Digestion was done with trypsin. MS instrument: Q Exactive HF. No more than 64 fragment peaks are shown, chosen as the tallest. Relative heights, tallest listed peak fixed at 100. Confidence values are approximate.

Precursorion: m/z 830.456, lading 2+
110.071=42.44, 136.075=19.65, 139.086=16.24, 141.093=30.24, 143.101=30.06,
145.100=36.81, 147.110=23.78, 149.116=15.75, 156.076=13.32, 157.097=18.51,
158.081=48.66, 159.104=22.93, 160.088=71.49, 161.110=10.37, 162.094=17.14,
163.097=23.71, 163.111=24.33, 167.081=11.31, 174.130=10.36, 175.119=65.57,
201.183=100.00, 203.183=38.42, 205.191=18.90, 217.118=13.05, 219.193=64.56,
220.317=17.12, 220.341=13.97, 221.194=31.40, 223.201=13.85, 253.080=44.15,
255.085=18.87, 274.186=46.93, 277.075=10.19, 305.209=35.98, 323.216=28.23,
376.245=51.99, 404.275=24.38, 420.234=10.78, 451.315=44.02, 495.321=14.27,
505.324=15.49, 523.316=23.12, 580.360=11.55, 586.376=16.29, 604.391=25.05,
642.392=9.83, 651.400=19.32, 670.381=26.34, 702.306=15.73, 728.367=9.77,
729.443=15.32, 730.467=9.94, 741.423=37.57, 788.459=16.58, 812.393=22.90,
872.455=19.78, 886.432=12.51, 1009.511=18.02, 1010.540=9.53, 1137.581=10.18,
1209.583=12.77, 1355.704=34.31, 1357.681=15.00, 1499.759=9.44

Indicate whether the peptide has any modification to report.
Yes. To be listed: an iTRAQ 8-plex tag on the N-terminus and an iTRAQ 8-plex tag on K9.

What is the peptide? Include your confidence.
* (itraq8)-AFFAMHAEK(itraq8) | firm

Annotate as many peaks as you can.
ion	m/z
imm(H)	110.071
whole tag	305.209
b1	376.245
y1	451.315
a2	495.321
b2	523.316
y2	580.360
a3	642.392
y3	651.400
b3	670.381
b4	741.423
y4	788.459
b5	872.455
b6	1009.511
y7	1137.581
b8	1209.583

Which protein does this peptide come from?
Proteasome-associated protein ECM29 like protein (C7M84_019331, A0A423SF07), residues 581 to 589.

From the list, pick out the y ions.
y1, y2, y3, y4 and y7.

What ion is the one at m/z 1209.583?
Peak at m/z 1209.583, assigned b8: the first 8 residues (AFFAMHAE), charge 1+.